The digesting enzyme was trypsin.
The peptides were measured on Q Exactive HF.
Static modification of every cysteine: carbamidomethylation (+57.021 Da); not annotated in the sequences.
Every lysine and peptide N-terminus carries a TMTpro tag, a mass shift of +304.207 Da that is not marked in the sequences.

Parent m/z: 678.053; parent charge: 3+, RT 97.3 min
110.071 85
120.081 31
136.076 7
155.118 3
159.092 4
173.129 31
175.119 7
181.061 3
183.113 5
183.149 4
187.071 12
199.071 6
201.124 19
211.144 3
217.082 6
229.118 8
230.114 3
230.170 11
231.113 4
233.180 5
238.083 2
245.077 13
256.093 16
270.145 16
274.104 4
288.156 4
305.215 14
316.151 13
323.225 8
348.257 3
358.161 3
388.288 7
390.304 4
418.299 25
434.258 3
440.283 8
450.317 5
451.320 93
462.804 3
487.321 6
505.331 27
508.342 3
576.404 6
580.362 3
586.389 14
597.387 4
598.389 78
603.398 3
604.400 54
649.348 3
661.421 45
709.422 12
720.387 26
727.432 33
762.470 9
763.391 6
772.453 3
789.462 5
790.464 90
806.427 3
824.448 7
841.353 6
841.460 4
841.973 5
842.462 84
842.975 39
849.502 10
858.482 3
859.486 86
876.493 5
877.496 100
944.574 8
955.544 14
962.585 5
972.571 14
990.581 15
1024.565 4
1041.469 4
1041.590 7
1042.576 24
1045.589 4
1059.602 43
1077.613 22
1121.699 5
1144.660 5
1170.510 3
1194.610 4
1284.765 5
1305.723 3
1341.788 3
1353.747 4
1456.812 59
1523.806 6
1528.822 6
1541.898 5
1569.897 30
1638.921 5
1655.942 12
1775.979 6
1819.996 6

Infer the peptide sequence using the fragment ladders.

The precursor sits at m/z 678.053 with charge 3+, so the neutral mass is 2031.137 Da.

y series, read from the C-terminus, starting from water plus a proton (19.018):
y1 451.320: +432.302 = K(+304.21)
y2 598.389: +147.069 = F
y3 727.432: +129.043 = E
y4 842.462: +115.030 = D
y5 955.544: +113.082 = L/I
y6 1042.576: +87.032 = S
Delta (MH+ - last y): 989.57 = an open gap

With a proton (1.007) as the starting point, the b ladder from the N-terminus reads:
b1 418.299: +417.292 = L/I with the terminal +304.21
b2 505.331: +87.032 = S
b3 604.400: +99.069 = V
b4 661.421: +57.021 = G
b5 790.464: +129.043 = E
b6 877.496: +87.032 = S
b7 990.581: +113.085 = L/I
b8 1077.613: +87.032 = S
b10 1305.723: +228.110 = maybe D + L/I, or E + V, or M + P; order not shown
Gap from the last b ion to MH+ - H2O: 708.41 = an open gap

Record: peptide LSVGESISLDEFK, matched; mass 2031.139 Da, calculated. The steps do not tell L from I, so the letters chosen there are not shown by the ladders.

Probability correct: 99%
Fragment ions:
* 451.320 = y1+
* 598.389 = y2+
* 727.432 = y3+
* 842.462 = y4+
* 955.544 = y5+
* 1042.576 = y6+
* 418.299 = b1+
* 505.331 = b2+
* 604.400 = b3+
* 661.421 = b4+
* 790.464 = b5+
* 877.496 = b6+
* 990.581 = b7+
* 1077.613 = b8+
* 1305.723 = b10+
* 709.422 = y3-H2O+
* 824.448 = y4-H2O+
* 1024.565 = y6-H2O+
* 487.321 = b2-H2O+
* 586.389 = b3-H2O+
* 772.453 = b5-H2O+
* 859.486 = b6-H2O+
* 972.571 = b7-H2O+
* 1059.602 = b8-H2O+
* 390.304 = a1+
* 576.404 = a3+
* 762.470 = a5+
* 849.502 = a6+
* 962.585 = a7+
* 173.129 = int. SI-CO
* 183.113 = int. SI-H2O
* 187.071 = int. GE
* 199.071 = int. ES-H2O
* 201.124 = int. SI
* 217.082 = int. ES
* 229.118 = int. LD
* 245.077 = int. DE
* 256.093 = int. GES-H2O
* 270.145 = int. SIS-H2O
* 274.104 = int. GES
* 288.156 = int. SIS
* 316.151 = int. SLD
* 358.161 = int. LDE
* 120.081 = imm(F)
* 305.215 = whole tag